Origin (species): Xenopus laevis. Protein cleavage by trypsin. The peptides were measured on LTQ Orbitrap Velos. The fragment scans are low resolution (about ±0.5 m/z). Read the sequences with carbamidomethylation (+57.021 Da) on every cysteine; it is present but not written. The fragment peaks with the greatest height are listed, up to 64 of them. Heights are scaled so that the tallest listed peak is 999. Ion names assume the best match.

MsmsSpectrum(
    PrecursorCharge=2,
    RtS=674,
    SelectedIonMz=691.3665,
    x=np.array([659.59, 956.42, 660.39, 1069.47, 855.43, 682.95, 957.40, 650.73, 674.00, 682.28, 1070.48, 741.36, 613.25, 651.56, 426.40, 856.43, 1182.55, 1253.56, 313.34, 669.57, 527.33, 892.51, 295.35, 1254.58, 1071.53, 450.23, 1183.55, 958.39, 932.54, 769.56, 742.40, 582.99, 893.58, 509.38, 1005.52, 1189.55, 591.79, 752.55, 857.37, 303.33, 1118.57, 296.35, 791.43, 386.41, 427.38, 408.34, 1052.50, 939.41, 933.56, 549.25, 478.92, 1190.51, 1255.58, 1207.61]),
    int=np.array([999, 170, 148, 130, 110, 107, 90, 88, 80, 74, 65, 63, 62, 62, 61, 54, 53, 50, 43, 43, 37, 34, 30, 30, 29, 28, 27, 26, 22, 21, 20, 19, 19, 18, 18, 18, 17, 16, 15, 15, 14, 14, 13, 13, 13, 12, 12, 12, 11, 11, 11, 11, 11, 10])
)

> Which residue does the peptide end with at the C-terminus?
Arginine (R).

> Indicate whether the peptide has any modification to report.
Yes, specifically oxidation on M9.

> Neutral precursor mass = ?
1380.718 Da = 2 × (m/z − 1.00728).

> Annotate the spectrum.
956.42  y7
1069.47  y8
855.43  y6
957.40  y7 M+1
682.28  precursor-H2O 2+
1070.48  y8 M+1
741.36  y5
613.25  y4
426.40  b4
856.43  y6 M+1
1182.55  y9
1253.56  y10
313.34  b3
527.33  b5
1254.58  y10 M+1
450.23  y3
1183.55  y9 M+1
932.54  b8
769.56  b7
742.40  y5 M+1
509.38  b5-H2O
427.38  b4 M+1
933.56  b8 M+1
1207.61  b10

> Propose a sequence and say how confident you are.
KAILTNQYM[Oxidation]QR
Reliability: 99%